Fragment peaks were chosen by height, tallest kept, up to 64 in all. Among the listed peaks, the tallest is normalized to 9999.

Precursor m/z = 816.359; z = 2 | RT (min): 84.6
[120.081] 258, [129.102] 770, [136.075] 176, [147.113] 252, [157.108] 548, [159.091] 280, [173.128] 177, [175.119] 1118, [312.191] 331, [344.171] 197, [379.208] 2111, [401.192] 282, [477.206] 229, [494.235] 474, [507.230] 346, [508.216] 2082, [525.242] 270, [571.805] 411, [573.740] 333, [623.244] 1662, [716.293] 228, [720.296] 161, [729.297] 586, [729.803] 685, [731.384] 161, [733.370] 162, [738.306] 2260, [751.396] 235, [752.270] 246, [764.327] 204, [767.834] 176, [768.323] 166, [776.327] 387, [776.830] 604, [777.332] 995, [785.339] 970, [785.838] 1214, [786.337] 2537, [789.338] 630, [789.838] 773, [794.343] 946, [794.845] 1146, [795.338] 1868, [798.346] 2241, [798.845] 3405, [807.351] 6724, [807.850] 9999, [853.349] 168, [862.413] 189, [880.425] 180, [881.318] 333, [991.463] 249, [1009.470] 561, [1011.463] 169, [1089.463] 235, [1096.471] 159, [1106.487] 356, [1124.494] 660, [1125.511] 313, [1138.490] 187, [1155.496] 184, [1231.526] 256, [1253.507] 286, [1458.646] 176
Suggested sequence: IAWDDEETRDGFR plus a sodium ion in place of a proton (+21.982 Da), site not determined
Confidence in the match: 0.90
Peak labels:
prec-17(2+): 807.850
prec-18(2+): 807.351
y3: 379.208
b4: 508.216
b5: 623.244
y1: 175.119
b12(2+) M+1: 729.803
y9: 1124.494
b12(2+): 729.297
y8: 1009.470
y1-18: 157.108
y4: 494.235
y9-18: 1106.487
b7: 881.318
b10: 1253.507
Imm-W: 159.091
Imm-F: 120.081
y8-18: 991.463
y4-17: 477.206
y7-18: 862.413
b9: 1138.490
y7: 880.425
y6-18: 733.370
b12-18(2+): 720.296

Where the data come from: Species in the dataset: Homo sapiens and Mus musculus. Proteins were subjected to digestion with trypsin. Spectrometer: Q Exactive.